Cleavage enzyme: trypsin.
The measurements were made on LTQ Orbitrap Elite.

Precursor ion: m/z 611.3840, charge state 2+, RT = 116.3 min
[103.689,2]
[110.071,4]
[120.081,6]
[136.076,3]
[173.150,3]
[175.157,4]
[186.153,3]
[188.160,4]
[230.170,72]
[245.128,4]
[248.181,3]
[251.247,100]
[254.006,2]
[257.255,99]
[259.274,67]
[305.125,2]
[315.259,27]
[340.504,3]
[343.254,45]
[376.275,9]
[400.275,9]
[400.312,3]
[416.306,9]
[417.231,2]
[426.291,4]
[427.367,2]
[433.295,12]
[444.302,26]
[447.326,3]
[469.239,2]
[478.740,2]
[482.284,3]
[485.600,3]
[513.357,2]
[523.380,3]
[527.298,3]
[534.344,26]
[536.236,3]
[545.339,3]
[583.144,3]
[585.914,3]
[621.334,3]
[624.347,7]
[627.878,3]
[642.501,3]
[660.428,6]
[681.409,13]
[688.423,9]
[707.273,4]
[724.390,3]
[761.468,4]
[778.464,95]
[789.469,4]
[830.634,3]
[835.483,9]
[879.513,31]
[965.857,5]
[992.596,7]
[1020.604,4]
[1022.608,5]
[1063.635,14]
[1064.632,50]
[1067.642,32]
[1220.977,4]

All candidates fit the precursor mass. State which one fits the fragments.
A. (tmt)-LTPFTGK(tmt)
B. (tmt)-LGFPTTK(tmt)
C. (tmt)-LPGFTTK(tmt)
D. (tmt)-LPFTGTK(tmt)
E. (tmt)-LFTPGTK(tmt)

Option: A; peptide: (tmt)-LTPFTGK(tmt). Series b and y, matched ions: 10 for A, 4 for B, 3 for C, 5 for D and 5 for E.

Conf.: 99%
Matched peaks: y5+ = 778.464; cleaved tag = 230.170; b1+ = 343.254; y6+ = 879.513; a1+ = 315.259; y3+ = 534.344; b2+ = 444.302; y4+ = 681.409; y2+ = 433.295; a2+ = 416.306; y1+ = 376.275; b4+ = 688.423; immonium F = 120.081; a4+ = 660.428; b5+ = 789.469; b2-H2O+ = 426.291; a3+ = 513.357